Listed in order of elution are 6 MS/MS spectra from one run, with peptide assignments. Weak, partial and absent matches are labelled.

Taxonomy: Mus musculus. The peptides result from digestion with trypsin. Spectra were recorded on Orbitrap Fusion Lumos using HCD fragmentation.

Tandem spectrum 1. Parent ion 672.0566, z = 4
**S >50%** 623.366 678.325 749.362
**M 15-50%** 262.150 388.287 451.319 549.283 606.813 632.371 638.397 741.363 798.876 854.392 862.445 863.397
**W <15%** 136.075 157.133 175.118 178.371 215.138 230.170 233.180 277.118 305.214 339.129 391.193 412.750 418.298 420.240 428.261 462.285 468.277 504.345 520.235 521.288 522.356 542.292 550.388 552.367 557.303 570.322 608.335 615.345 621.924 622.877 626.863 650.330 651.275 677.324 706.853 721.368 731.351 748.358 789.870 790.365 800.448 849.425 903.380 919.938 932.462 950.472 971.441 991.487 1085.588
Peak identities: 175.12: y1 | 262.15: y2 | 305.21: intact tag | 391.19: y3 | 420.24: b1 | 520.24: y4 | 521.29: a2 | 542.29: y6 2+ | 549.28: b2 | 606.81: y7 2+ | 650.33: a3 | 651.28: y5 | 678.33: b3 | 706.85: y9 2+ | 721.37: a4 | 731.35: b4-H2O | 741.36: y10-H3PO4 2+ | 749.36: b4 | 798.88: y11-H3PO4 2+ | 862.45: b5 | 863.40: y12-H3PO4 2+ | 903.38: y12-H2O 2+ | 919.94: y13-H3PO4 2+ | 991.49: b6
Top candidate: (+304.21)-DEEALEDS(+79.97)AEEK(+304.21)MEESR (prob. 0.99)

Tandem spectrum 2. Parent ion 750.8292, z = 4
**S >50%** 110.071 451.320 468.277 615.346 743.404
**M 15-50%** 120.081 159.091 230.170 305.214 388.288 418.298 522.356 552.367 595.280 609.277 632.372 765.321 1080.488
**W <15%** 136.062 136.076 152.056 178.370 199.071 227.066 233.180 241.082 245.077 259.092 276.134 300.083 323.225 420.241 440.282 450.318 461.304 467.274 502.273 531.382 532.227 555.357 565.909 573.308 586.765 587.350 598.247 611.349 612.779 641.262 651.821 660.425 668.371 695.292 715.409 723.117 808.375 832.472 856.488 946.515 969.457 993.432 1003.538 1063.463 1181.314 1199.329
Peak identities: 305.21: intact tag | 418.30: b1 | 451.32: y1 | 531.38: b2 | 611.35: y2 | 660.43: b3 | 668.37: y3 | 832.47: b5 | 946.52: b6 | 969.46: y6 | 1003.54: b7 | 1080.49: y7-H2O
Top candidate: (+304.21)-ILEGDNGLDS(+79.97)DMEEEADDGC(+57.02)K(+304.21) (prob. 0.99)

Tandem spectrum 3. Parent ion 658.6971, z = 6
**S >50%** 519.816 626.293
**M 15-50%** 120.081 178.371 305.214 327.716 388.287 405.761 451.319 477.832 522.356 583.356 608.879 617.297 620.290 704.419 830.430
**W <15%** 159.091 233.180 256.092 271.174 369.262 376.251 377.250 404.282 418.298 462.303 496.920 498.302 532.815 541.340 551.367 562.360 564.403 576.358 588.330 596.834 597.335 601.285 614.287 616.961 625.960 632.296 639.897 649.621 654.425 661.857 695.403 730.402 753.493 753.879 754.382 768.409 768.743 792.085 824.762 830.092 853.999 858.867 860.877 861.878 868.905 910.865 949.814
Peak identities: 120.08: immonium F | 159.09: immonium W | 305.21: intact tag | 376.25: b1 | 451.32: y1 | 477.83: y3 2+ | 522.36: y2 | 551.37: y4 2+ | 583.36: b5 2+ | 608.88: y5 2+ | 639.90: b6 2+ | 695.40: int. DFK(+304.21) | 704.42: b7 2+ | 768.41: b14 3+ | 768.74: b14 3+ 13C | 792.09: b15 3+ | 830.43: b16 3+ | 854.00: b9 2+
Top candidate: (+304.21)-AVEEK(+304.21)IEWLESHQDADIEDFK(+304.21)AK(+304.21) (prob. 0.99)

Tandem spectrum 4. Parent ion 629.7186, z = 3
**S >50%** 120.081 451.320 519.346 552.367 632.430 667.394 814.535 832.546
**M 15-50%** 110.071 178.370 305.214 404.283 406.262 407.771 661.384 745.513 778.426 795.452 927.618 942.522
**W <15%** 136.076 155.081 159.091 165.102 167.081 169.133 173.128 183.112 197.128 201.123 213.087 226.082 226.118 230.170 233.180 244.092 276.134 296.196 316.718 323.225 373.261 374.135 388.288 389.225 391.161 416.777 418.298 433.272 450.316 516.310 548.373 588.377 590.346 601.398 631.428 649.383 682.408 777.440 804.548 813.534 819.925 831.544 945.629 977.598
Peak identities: 120.08: immonium F | 173.13: int. LS-CO | 183.11: int. LS-H2O | 201.12: int. LS | 244.09: int. QD | 276.13: int. FQ | 305.21: intact tag | 389.23: y4-H2O 2+ | 391.16: int. FQD | 406.26: b1 | 451.32: y1 | 519.35: b2 | 552.37: y2 | 632.43: b3 | 649.38: y3-H2O | 667.39: y3 | 745.51: b4 | 777.44: y4-H2O | 778.43: y4-NH3 | 795.45: y4 | 804.55: a5 | 814.54: b5-H2O | 832.55: b5 | 927.62: b6-H2O | 942.52: y5 | 945.63: b6
Top candidate: (+304.21)-TLLLSIFQDTK(+304.21) (prob. 0.99)

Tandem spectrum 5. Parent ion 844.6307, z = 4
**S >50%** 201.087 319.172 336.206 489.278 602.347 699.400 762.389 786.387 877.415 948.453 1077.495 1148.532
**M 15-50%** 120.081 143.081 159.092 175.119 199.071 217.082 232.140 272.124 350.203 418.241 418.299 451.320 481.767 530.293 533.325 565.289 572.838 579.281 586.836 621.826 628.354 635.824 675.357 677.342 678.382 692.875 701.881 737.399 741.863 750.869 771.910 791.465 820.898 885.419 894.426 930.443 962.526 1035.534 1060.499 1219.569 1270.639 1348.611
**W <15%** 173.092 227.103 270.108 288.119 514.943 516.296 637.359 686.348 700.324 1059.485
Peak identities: 143.08: int. AA | 159.09: immonium W | 173.09: int. EA-CO | 175.12: y1 | 199.07: int. SE-H2O | 201.09: int. EA | 217.08: int. SE | 232.14: y2 | 270.11: int. EAS-H2O | 272.12: int. EAA | 288.12: int. EAS | 319.17: y3 | 418.24: y4 | 418.30: b1 | 489.28: y5 | 533.33: b2 | 602.35: b3-H3PO4 | 675.36: y6 | 699.40: b4-H3PO4 | 700.32: b3 | 762.39: y7 | 877.42: y8 | 894.43: b5 | 930.44: y9-H2O | 948.45: y9 | 1059.49: y10-H2O | 1060.50: b7-H3PO4 | 1077.50: y10 | 1148.53: y11 | 1219.57: y12 | 1270.64: b9-H3PO4 | 1348.61: y13
Top candidate: (+304.21)-LDS(+79.97)PPPS(+79.97)PITEASEAAEAAEADSWAVSGR (prob. 0.99)

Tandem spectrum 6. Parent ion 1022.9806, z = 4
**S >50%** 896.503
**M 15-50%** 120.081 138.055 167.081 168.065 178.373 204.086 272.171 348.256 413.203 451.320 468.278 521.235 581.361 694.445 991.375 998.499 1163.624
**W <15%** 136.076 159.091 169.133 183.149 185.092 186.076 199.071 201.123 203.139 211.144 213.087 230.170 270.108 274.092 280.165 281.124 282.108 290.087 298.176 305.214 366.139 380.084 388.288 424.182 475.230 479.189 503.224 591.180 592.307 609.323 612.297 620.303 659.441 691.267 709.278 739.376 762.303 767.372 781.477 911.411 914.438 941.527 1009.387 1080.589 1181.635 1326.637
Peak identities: 120.08: immonium F | 136.08: immonium Y | 203.14: y2 | 270.11: int. PGD | 280.17: int. PSL-H2O | 298.18: int. PSL | 305.21: intact tag | 380.08: int. PDS(+79.97) | 413.20: int. LSDP | 424.18: int. PGPGD | 468.28: b1 | 479.19: int. TPLS(+79.97) | 521.24: int. PPGPGD | 581.36: b2 | 591.18: int. PDS(+79.97)PN | 609.32: int. PSLDPV | 612.30: y6-H2O | 694.45: b3 | 781.48: b4 | 896.50: b5 | 911.41: y9-H3PO4 | 991.38: y9-H2O | 1009.39: y9 | 1080.59: b7 | 1163.62: b8-H2O | 1181.64: b8
Top candidate: (+304.21)-YLLSDPSTPLS(+79.97)PPGPGDVFFPSLDPVPDS(+79.97)PNSEAI (prob. 0.45); or (+304.21)-YLLSDPSTPLS(+79.97)PPGPGDVFFPSLDPVPDSPNS(+79.97)EAI (prob. 0.25); or (+304.21)-YLLSDPSTPLSPPGPGDVFFPS(+79.97)LDPVPDS(+79.97)PNSEAI (prob. 0.10); or (+304.21)-YLLSDPSTPLSPPGPGDVFFPS(+79.97)LDPVPDSPNS(+79.97)EAI (prob. 0.05)